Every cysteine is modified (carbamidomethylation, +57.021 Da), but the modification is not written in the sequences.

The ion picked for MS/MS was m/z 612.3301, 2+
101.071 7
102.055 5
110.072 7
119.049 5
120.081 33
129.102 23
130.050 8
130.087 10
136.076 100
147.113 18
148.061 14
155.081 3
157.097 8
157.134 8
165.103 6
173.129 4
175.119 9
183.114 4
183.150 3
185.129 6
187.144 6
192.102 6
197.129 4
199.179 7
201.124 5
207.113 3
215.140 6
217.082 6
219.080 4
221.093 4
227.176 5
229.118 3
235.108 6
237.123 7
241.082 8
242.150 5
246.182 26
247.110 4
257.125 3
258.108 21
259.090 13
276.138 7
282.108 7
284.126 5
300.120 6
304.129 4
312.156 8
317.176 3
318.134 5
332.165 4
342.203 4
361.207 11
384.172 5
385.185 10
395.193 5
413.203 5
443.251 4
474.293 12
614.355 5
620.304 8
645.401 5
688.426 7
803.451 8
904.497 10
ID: VGYTDTILDVK
ID confidence: secure, 99%
Formula: C55H90N12O19
Monoisotopic mass: 1222.6445 Da
Error: +0.9 ppm
Backbone bonds with an ion: 8 of 10
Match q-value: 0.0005
Protein match: Striatin (Strn, O55106)
Precursor neutral mass: 1222.646 Da
Termini: one end was not made by the enzyme
Stretches of unproven order: V1-G2, T6-I7
Interpreted peaks:
mz,ion
129.102,a2+
130.087,y1-NH3+
136.076,Imm-Y
147.113,y1+
157.097,b2+
187.144,TI-CO internal
197.129,TI-H2O internal
199.179,IL-CO internal
201.124,LD-CO internal
215.140,TI internal
217.082,TD internal
221.093,GY internal
227.176,IL internal
229.118,LD internal
246.182,y2+
342.203,ILD internal
361.207,y3+
443.251,DTIL internal
474.293,y4+
688.426,y6+
803.451,y7+
904.497,y8+

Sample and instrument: The biological source of the sample is Mus musculus. Digestion was done with trypsin. Instrument for these spectra: Q Exactive HF.